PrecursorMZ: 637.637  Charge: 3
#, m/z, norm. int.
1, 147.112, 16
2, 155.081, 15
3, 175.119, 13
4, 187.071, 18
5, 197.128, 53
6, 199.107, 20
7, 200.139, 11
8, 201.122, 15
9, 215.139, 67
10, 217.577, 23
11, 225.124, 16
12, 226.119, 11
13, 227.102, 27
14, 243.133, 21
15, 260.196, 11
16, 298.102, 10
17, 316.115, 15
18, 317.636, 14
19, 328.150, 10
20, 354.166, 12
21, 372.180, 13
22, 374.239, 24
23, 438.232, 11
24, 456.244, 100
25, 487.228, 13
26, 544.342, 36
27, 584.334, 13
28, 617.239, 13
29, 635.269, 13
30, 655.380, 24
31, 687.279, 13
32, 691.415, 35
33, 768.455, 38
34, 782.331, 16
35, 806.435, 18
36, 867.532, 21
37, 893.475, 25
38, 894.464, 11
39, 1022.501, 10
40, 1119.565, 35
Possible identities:
1. GPAFNM(ox)ASPESDFGINLK (0.99)
Molecular formula: C84H127N21O28S; Calculated monoisotopic mass: 1909.8880 Da; Share of listed intensity explained: 31%; Bonds covered: 12 of 17; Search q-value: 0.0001; From protein: Neuroblast differentiation-associated protein AHNAK (AHNAK, Q09666); Location: 5545-5562; Observed mass: 1909.889 Da; Order taken from the database: G1-P2, F4-N5, M6-S8, G14-I15
Fragment assignments:
y1: 147.112
y2: 260.196
y3: 374.239
y5: 544.342
y6: 691.415
y7: 806.435
y8: 893.475
y9: 1022.501
y10: 1119.565
b2: 155.081
b3: 226.119
b5: 487.228
y8-H2O^2+: 438.232
b6-NH3: 617.239

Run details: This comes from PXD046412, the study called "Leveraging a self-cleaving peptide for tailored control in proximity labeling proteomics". Material from Homo sapiens was analysed. Conditions of this sample: material: cells; extract: streptavidin pull-down of biotinylated proteins. Digestion was done with trypsin. Spectrometer: Q Exactive HF. These are deconvoluted peaks, so an ion of higher charge, the precursor included, can appear at its 1+ m/z.